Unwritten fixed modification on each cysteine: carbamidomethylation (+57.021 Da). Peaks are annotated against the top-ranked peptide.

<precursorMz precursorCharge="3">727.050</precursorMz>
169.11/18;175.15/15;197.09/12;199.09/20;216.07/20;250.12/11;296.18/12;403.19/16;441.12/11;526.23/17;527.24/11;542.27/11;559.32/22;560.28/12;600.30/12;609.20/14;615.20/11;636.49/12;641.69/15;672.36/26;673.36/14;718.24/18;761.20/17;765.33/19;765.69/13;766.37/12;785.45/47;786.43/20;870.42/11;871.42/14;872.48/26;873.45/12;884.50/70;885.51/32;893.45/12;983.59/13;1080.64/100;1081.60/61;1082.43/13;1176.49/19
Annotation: [(403.19, "y(4)"), (559.32, "y(5)"), (672.36, "y(6)"), (785.45, "y(7)"), (884.50, "y(8)"), (983.59, "y(9)"), (1080.64, "y(10)"), (216.07, "b(2)"), (441.12, "b(5)"), (542.27, "y(5)-NH3"), (199.09, "b(2)-NH3"), (296.18, "b(3)-NH3"), (609.20, "b(7)-NH3"), (870.42, "b(9) or y(16)²⁺"), (673.36, "y(6) isotope"), (786.43, "y(7) isotope"), (885.51, "y(8) isotope"), (1081.60, "y(10) isotope")]
Top hit: TNPAGNADEQTPVVLIRPSLS
Estimated probability: 99%
PTMs: none
Formula: C93H155N27O33
Theoretical neutral mass: 2178.1281 Da
Matched intensity: 62%
Bond coverage: 9 of 20
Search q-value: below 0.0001
Organism: Trichodesmium erythraeum

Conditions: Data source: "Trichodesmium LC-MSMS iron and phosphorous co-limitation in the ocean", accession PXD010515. Taxonomy: Trichodesmium erythraeum IMS101. Trichodesmium erythraeum IMS101 was grown under replete, iron-limited, phosphorus-limited and Fe/P co-limited conditions. Cell lines had been selected under 380 or 750 ppm CO2 for about 7 years. The study compares label-free proteomes across nutrient and CO2 treatments with three biological replicates each. Sample details: strain: IMS101. Proteins were proteolysed with trypsin. Data were collected on Orbitrap Fusion. Expect fragment mass errors of up to 0.5 m/z.